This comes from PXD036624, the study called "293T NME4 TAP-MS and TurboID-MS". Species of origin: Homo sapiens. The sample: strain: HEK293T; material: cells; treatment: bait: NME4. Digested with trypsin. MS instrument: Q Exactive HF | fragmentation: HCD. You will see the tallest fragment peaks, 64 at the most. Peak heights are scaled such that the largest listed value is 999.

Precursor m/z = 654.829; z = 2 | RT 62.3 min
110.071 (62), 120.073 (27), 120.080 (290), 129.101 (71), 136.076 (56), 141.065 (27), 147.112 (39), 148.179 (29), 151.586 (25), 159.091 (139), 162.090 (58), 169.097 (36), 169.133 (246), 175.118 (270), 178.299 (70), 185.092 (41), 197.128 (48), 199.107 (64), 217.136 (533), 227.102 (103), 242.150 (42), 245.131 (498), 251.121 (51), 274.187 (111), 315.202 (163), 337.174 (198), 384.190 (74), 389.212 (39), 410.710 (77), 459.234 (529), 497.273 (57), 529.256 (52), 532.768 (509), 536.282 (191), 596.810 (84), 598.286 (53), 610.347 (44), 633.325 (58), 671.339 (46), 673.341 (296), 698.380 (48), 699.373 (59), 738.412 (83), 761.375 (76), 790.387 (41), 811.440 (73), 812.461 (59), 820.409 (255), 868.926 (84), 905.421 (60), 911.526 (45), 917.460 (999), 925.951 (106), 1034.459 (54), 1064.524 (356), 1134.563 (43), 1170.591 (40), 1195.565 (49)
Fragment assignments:
175.118,y1 +R
389.212,y3 +VD
536.282,y4 +F
673.341,y5 +H
337.174,y5++
820.409,y6 +F
410.710,y6++
917.460,y7 +P
459.234,y7++
1064.524,y8 +F
532.768,y8++
1195.565,y9 +M
598.286,y9++
245.131,b2 +LM
217.136,a2
529.256,internal-FPFH
110.071,immonium H
120.080,immonium F
Candidates: {"LMFPFHFVDR": "99%"}
Modifications: none
Calculated monoisotopic mass: 1307.6485 Da
Explained intensity: 66%
Backbone bonds with an ion: 8 of 9
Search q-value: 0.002
Organism: Homo sapiens
Observed mass: 1307.643 Da
Termini: one end was not made by the enzyme
Stretches of unproven order: V8-D9